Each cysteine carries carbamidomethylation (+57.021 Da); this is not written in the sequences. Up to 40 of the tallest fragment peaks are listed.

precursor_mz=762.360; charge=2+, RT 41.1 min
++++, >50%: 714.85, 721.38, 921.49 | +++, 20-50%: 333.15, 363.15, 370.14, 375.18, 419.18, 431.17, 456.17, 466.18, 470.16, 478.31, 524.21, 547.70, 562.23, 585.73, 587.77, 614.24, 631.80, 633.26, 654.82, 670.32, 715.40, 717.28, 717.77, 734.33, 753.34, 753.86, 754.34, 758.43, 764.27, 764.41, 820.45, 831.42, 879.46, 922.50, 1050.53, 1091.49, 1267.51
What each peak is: y6 721.38 | y7 +V 820.45 | y8 +T 921.49 | y9 +E 1050.53 | b4-H2O 456.17
Top hit: DTEQETVNEFLAK
Assignment confidence: 0.90
Modified residues: none
Calculated monoisotopic mass: 1522.7151 Da
Share of listed intensity explained: 21%
Stretches of unproven order: D1-Q4, N8-K13

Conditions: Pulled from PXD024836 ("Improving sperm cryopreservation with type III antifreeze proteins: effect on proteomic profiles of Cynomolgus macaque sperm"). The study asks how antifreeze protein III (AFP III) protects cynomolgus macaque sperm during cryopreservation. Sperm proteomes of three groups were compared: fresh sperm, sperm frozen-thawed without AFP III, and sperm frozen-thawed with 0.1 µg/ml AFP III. Recorded for this sample: organism: Macaca fascicularis; material: sperm. The digest was prepared with trypsin. Mass spectrometer used: timsTOF Pro.